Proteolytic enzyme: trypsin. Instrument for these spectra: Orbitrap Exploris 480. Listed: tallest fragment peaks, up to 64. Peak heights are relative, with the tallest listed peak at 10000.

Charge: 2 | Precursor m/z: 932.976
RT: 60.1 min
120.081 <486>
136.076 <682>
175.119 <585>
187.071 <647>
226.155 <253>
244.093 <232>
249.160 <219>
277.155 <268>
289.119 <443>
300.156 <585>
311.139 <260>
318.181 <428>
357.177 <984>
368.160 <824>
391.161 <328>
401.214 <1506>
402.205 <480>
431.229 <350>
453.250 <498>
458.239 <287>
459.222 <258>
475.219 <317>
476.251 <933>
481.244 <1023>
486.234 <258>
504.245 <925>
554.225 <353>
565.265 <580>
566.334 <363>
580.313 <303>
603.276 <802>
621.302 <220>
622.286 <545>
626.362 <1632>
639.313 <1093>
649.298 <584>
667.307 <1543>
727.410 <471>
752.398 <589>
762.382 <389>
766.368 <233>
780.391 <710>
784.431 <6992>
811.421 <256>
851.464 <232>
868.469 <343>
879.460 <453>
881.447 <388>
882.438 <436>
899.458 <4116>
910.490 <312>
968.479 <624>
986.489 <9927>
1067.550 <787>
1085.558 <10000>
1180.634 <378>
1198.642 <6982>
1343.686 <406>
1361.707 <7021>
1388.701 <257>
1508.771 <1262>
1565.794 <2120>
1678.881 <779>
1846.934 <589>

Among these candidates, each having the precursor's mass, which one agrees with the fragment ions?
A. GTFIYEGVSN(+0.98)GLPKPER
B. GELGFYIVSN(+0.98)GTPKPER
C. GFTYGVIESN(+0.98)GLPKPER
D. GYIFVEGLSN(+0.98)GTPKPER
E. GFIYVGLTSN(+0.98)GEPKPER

Answer: B
The matched b and y ions number 4 for A, 20 for B, 4 for C, 11 for D and 7 for E.

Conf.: 99%
Peak annotations: 120.081 (imm. F), 136.076 (imm. Y), 175.119 (y1), 187.071 (b2), 226.155 (internal PK), 249.160 (internal YI-CO), 277.155 (internal YI), 300.156 (b3), 311.139 (internal FY), 318.181 (internal LGF), 357.177 (b4), 368.160 (internal GFY), 401.214 (y3), 476.251 (a5), 481.244 (internal LGFY), 486.234 (b5-H2O), 504.245 (b5), 626.362 (y5), 639.313 (a6), 649.298 (b6-H2O), 667.307 (b6), 727.410 (y6), 752.398 (a7), 762.382 (b7-H2O), 780.391 (b7), 784.431 (y7), 851.464 (a8), 879.460 (b8), 881.447 (y8-H2O), 882.438 (y8-NH3), 899.458 (y8), 968.479 (y9-H2O), 986.489 (y9), 1067.550 (y10-H2O), 1085.558 (y10), 1180.634 (y11-H2O), 1198.642 (y11), 1343.686 (y12-H2O), 1361.707 (y12), 1508.771 (y13), 1565.794 (y14), 1678.881 (y15)